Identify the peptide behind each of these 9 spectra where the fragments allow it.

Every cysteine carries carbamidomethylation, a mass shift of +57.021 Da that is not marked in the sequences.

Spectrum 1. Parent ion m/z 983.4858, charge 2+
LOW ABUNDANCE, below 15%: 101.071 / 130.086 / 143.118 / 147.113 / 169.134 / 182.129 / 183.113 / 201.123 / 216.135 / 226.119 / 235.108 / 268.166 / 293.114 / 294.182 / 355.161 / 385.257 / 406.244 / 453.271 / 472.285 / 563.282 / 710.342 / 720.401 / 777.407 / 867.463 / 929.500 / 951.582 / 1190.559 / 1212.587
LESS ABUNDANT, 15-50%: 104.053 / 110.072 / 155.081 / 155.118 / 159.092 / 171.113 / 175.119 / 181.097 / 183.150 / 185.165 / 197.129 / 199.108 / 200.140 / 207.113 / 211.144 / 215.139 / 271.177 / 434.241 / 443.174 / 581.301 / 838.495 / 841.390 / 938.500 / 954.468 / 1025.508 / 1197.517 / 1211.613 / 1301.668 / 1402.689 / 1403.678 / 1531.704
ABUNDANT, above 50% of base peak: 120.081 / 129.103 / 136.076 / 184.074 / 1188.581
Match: KAAYETLYALMETAFSR as its M+1 isotope
Match confidence: 0.99
Formula: C89H137N21O27S; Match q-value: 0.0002; Organism: Neurospora crassa; Neutral mass: 1964.957 Da (M+1 peak)
Peak assignments: 136.076 -> imm Y, 120.081 -> imm F, 1188.581 -> y10, 175.119 -> y1, 1025.508 -> y9, 954.468 -> y8, 1301.668 -> y11, 841.390 -> y7, 581.301 -> y5, 271.177 -> b3, 200.140 -> b2, 434.241 -> b4, 104.053 -> imm M, 1402.689 -> y12, 710.342 -> y6, 563.282 -> b5, 183.113 -> b2-NH3, 182.129 -> b2-H2O, 406.244 -> a4, 777.407 -> b7

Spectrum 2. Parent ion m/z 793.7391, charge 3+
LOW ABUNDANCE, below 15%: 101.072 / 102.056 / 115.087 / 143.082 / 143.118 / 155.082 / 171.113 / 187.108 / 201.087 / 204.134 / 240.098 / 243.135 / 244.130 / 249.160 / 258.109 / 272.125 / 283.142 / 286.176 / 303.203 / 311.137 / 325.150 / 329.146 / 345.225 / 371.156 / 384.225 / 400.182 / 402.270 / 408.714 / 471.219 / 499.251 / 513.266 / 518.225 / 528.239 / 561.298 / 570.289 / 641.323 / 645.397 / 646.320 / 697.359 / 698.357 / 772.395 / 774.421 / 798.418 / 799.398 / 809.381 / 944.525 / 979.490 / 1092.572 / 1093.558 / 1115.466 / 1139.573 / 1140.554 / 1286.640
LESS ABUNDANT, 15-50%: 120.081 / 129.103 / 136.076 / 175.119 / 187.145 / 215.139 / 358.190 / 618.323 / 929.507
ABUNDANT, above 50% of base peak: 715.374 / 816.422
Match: AAEQAGIKPASDFYITPGSEGIR as its M+1 isotope
Match confidence: 0.99
Formula: C105H164N28O35; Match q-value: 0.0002; Organism: Neurospora crassa; Neutral mass: 2378.195 Da (M+1 peak)
Peak assignments: 715.374 -> y7, 816.422 -> y8, 136.076 -> imm Y, 120.081 -> imm F, 929.507 -> y9, 618.323 -> y6, 358.190 -> y7(2+), 215.139 -> int(IT), 187.145 -> int(IT-CO), 175.119 -> y1, 345.225 -> y3, 143.082 -> b2, 371.156 -> int(PASD), 1139.573 -> b12, 641.323 -> b7, 1092.572 -> y10, 329.146 -> int(AEQ), 561.298 -> y5, 1286.640 -> b13, 115.087 -> a2, 240.098 -> int(EQ-H2O), 518.225 -> int(PASDF), 258.109 -> int(EQ), 311.137 -> int(FY), 272.125 -> b3, 528.239 -> b6, 698.357 -> y7-NH3, 400.182 -> b4, 102.056 -> imm E, 171.113 -> int(GI), 798.418 -> y8-H2O, 201.087 -> int(AE), 408.714 -> y8(2+), 471.219 -> b5, 155.082 -> int(PG), 143.118 -> int(GI-CO), 697.359 -> y7-H2O, 101.072 -> imm Q, 1093.558 -> b22-H2O(2+), 244.130 -> a3, 384.225 -> int(KPAS), 799.398 -> y8-NH3, 283.142 -> int(FY-CO), 570.289 -> b12(2+)

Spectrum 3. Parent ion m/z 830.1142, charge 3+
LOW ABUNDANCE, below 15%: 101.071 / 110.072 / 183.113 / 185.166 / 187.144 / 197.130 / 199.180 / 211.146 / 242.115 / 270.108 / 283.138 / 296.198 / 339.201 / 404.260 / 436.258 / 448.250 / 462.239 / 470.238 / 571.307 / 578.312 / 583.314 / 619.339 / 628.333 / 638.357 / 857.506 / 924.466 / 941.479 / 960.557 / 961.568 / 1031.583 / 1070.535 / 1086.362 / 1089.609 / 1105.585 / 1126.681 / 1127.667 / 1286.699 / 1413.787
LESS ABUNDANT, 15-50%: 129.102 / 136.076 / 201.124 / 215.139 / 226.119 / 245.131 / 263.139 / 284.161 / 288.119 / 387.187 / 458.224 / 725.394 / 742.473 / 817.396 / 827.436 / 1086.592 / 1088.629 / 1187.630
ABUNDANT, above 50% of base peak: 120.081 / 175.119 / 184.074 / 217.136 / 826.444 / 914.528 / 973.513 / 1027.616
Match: FPPQLSM[Oxidation]LGTLVTIFTSSFTKR as its M+1 isotope
Match confidence: 0.99
Formula: C115H183N27O32S; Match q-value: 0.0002; Organism: Neurospora crassa; Neutral mass: 2487.321 Da (M+1 peak)
Peak assignments: 973.513 -> y8, 217.136 -> a2, 120.081 -> imm F, 826.444 -> y7, 175.119 -> y1, 725.394 -> y6, 1187.630 -> y10, 245.131 -> b2, 226.119 -> int(PQ), 1086.592 -> y9, 201.124 -> int(LS), 215.139 -> int(TL), 817.396 -> b7, 583.314 -> b5, 183.113 -> int(LS-H2O), 1286.699 -> y11, 187.144 -> int(TL-CO), 1070.535 -> b10-H2O, 436.258 -> int(PPQL), 638.357 -> y5, 101.071 -> imm Q, 339.201 -> int(PQL), 197.130 -> int(TL-H2O), 470.238 -> b4, 404.260 -> y3

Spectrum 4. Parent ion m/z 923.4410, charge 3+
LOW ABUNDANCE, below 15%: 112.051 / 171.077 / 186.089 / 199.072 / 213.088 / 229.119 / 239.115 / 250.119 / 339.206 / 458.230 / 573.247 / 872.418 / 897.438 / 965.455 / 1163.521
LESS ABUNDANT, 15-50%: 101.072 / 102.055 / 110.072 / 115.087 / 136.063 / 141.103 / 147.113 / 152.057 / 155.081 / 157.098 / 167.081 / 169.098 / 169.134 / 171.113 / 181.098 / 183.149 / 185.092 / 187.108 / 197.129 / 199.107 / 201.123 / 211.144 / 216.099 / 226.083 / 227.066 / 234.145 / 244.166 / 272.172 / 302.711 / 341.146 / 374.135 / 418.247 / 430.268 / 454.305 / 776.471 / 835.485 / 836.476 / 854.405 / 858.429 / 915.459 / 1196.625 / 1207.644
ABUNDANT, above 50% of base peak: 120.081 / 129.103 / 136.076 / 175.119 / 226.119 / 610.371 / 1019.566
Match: ENADFHLGVES[Phospho]PAISTPSPQPQIPR as its M+1 isotope
Match confidence: 0.85
Next best: something else (0.15)
Formula: C118H184N33O42P; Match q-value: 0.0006; Organism: Neurospora crassa; Neutral mass: 2767.301 Da (M+1 peak)
Peak assignments: 1019.566 -> y9, 120.081 -> imm F, 175.119 -> y1, 610.371 -> y5, 272.172 -> y2, 835.485 -> y7, 110.072 -> imm H, 101.072 -> imm Q, 1207.644 -> y11, 227.066 -> b2-NH3, 418.247 -> y7(2+), 102.055 -> a1, 216.099 -> a2, 226.083 -> b2-H2O, 339.206 -> int(PQI), 965.455 -> b9-H2O

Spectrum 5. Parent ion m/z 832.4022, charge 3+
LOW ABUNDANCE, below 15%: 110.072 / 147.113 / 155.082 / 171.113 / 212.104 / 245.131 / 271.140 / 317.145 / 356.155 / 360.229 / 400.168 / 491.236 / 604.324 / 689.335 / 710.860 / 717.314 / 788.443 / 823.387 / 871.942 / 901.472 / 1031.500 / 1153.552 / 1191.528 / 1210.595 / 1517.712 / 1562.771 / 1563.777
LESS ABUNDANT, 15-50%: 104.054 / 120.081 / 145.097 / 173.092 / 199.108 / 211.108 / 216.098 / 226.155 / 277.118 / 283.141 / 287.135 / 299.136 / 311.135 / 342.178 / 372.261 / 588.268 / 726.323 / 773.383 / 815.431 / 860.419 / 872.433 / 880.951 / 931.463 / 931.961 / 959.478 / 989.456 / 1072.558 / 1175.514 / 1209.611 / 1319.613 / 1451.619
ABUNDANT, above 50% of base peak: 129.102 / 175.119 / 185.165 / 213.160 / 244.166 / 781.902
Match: ATGGMSGATPTPANAHLGNETGEKPK as its M+1 isotope
Match confidence: 0.90
Formula: C103H168N32O38S; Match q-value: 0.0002; Organism: Neurospora crassa; Neutral mass: 2494.185 Da (M+1 peak)
Peak assignments: 129.102 -> y1-H2O, 244.166 -> y2, 781.902 -> y15(2+), 959.478 -> y9, 880.951 -> y17(2+), 216.098 -> int(TGG), 173.092 -> b2, 226.155 -> y2-H2O, 287.135 -> b4, 931.961 -> y18(2+)+i, 872.433 -> y17-NH3(2+), 145.097 -> a2, 104.054 -> imm M, 773.383 -> y15-NH3(2+), 1209.611 -> y11, 283.141 -> int(PAN), 372.261 -> y3, 931.463 -> y18(2+), 1072.558 -> y10, 147.113 -> y1, 604.324 -> int(PANAHL), 491.236 -> int(PANAH), 110.072 -> imm H, 689.335 -> y13-NH3(2+), 155.082 -> b2-H2O, 871.942 -> y17-H2O(2+), 400.168 -> b5-H2O, 212.104 -> b3-H2O, 1517.712 -> b17-H2O, 317.145 -> int(SGAT)

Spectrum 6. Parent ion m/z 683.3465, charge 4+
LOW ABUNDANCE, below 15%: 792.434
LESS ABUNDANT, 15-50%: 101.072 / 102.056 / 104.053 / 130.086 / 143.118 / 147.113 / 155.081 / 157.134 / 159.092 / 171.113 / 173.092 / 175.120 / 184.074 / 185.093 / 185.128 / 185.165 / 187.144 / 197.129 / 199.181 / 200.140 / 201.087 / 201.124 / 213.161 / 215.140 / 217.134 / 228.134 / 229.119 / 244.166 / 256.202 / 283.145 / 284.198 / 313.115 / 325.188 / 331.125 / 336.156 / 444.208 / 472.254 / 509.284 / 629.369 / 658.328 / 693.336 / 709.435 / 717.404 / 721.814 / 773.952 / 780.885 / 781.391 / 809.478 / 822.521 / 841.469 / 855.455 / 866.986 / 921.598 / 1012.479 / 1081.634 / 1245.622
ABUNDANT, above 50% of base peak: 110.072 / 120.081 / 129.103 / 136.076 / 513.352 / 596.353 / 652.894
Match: AKVQEVSVLGDPFEESTFHGPQVTK as its M+1 isotope
Match confidence: 0.30
Next best: DIVLAQRM[Oxidation]EEINGLRNEMVELNK (0.05); something else (0.65)
Neutral mass: 2729.357 Da (M+1 peak)
Peak assignments under the best match: 120.081 -> imm F, 129.103 -> y1-H2O, 110.072 -> imm H, 147.113 -> y1, 102.056 -> imm E, 130.086 -> y1-NH3, 629.369 -> y6, 101.072 -> imm Q, 200.140 -> b2, 841.469 -> b8

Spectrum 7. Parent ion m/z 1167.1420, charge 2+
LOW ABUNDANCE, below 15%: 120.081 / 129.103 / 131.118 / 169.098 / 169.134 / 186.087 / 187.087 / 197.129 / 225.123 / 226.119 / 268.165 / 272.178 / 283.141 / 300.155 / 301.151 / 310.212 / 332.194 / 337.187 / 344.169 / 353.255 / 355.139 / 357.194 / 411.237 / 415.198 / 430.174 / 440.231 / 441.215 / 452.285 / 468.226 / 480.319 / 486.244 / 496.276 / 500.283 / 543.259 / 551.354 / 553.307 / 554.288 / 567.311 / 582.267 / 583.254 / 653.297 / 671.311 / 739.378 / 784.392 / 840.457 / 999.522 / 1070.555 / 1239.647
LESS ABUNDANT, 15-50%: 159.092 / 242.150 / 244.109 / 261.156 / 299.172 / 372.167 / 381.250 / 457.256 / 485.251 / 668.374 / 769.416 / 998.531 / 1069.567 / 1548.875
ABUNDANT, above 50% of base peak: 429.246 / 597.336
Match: IQGWIDAPVLAVAGTATAPAPAGGK as its M+1 isotope
Match confidence: 0.99
Formula: C106H170N28O31; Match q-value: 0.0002; Organism: Neurospora crassa; Neutral mass: 2332.269 Da (M+1 peak)
Peak assignments: 429.246 -> y5, 597.336 -> y7, 242.150 -> b2, 299.172 -> b3, 244.109 -> int(GW), 457.256 -> a4, 668.374 -> y8, 372.167 -> int(QGW), 485.251 -> b4, 1069.567 -> y13, 159.092 -> imm W, 261.156 -> y3, 998.531 -> y12, 769.416 -> y9, 381.250 -> int(APVL), 1548.875 -> y18, 357.194 -> int(GWI), 840.457 -> y10, 197.129 -> int(PV), 310.212 -> int(PVL), 225.123 -> b2-NH3, 468.226 -> b4-NH3, 480.319 -> int(PVLAV), 129.103 -> y1-H2O, 500.283 -> y6, 169.098 -> int(AP), 415.198 -> int(WID), 186.087 -> int(QG), 268.165 -> int(APV), 784.392 -> b7, 332.194 -> y4, 551.354 -> int(PVLAVA), 301.151 -> int(AGTA), 337.187 -> int(APAP), 169.134 -> int(PV-CO), 283.141 -> int(PAGG), 226.119 -> int(PAG), 300.155 -> int(IDA)

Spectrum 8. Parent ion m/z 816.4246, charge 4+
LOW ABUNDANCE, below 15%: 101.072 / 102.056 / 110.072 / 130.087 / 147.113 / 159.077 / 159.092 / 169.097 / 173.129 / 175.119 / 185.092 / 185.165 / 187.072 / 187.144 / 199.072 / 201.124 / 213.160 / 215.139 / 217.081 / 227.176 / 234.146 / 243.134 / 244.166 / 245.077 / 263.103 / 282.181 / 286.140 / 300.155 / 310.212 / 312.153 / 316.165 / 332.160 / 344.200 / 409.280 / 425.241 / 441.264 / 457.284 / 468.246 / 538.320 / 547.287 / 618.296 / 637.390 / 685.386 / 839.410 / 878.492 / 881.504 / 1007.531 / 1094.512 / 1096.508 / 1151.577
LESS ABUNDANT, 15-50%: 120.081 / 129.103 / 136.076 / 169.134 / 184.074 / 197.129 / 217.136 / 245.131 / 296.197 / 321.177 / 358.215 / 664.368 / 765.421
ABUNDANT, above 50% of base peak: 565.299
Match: LMLVLDPVPVVIEDADEFDGSELTVPFSSK as its M+1 isotope
Match confidence: 0.99
Formula: C148H233N31O49S; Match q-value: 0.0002; Organism: Neurospora crassa; Neutral mass: 3261.669 Da (M+1 peak)
Peak assignments: 565.299 -> y5, 120.081 -> imm F, 197.129 -> int(PV), 169.134 -> int(PV-CO), 245.131 -> b2, 217.136 -> a2, 129.103 -> y1-H2O, 765.421 -> y7, 296.197 -> int(VPV), 664.368 -> y6, 321.177 -> y3, 358.215 -> b3, 185.165 -> int(LV-CO), 102.056 -> imm E, 215.139 -> int(LT), 881.504 -> b8, 213.160 -> int(LV), 457.284 -> b4, 878.492 -> y8, 243.134 -> int(IE), 147.113 -> y1, 468.246 -> y4, 685.386 -> b6, 245.077 -> int(ED), 201.124 -> int(TV), 538.320 -> int(PVVIE), 547.287 -> y5-H2O, 332.160 -> int(PFS), 187.072 -> int(DA), 217.081 -> int(SE), 312.153 -> int(DPV), 234.146 -> y2, 409.280 -> int(PVVI), 344.200 -> int(MLV), 159.077 -> int(DA-CO), 199.072 -> int(SE-H2O), 187.144 -> int(LT-CO), 1151.577 -> y11, 173.129 -> int(TV-CO), 425.241 -> int(VLDP), 263.103 -> int(FD), 1007.531 -> y9, 130.087 -> y1-NH3

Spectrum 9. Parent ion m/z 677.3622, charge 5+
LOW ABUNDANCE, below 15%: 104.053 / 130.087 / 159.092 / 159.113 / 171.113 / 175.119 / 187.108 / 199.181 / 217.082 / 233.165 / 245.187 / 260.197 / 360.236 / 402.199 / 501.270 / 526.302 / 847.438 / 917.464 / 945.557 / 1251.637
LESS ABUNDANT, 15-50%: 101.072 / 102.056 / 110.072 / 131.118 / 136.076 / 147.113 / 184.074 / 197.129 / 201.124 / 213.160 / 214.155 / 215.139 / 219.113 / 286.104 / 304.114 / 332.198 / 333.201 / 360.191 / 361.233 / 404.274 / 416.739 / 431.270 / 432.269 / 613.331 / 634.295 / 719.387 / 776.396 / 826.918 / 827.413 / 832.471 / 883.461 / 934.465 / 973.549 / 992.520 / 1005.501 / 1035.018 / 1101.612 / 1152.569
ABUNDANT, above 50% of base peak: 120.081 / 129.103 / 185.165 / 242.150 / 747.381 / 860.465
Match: FTNRDIILQIVSSEITGDKVFASAYSHELK as its M+1 isotope
Match confidence: 0.99
Formula: C152H241N39O48; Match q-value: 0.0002; Organism: Neurospora crassa; Neutral mass: 3381.775 Da (M+1 peak)
Peak assignments: 860.465 -> b7, 120.081 -> imm F, 747.381 -> b6, 129.103 -> y1-H2O, 242.150 -> int(LQ), 185.165 -> int(IV-CO), 213.160 -> int(IV), 634.295 -> b5, 136.076 -> imm Y, 973.549 -> b8, 1152.569 -> y10, 934.465 -> y8, 776.396 -> y6, 1101.612 -> b9, 832.471 -> a7, 827.413 -> y15(2+)+i, 1035.018 -> y19(2+), 101.072 -> imm Q, 286.104 -> int(SSE-H2O), 1005.501 -> y9, 110.072 -> imm H, 826.918 -> y15(2+), 214.155 -> int(LQ-CO), 147.113 -> y1, 719.387 -> a6, 613.331 -> y5, 197.129 -> int(IT-H2O), 304.114 -> int(SSE), 219.113 -> int(FA), 215.139 -> int(IT), 883.461 -> y16(2+), 102.056 -> imm E, 217.082 -> int(SE), 847.438 -> y7, 945.557 -> a8, 130.087 -> y1-NH3, 1251.637 -> y11, 159.113 -> int(VS-CO), 260.197 -> y2, 187.108 -> int(VS), 526.302 -> y4, 402.199 -> int(TGDK)

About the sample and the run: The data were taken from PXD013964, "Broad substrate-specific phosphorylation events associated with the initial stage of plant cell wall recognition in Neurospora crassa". Sampled organism(s): Neurospora crassa. Protease: trypsin. Tandem mass spectra were obtained on Q Exactive.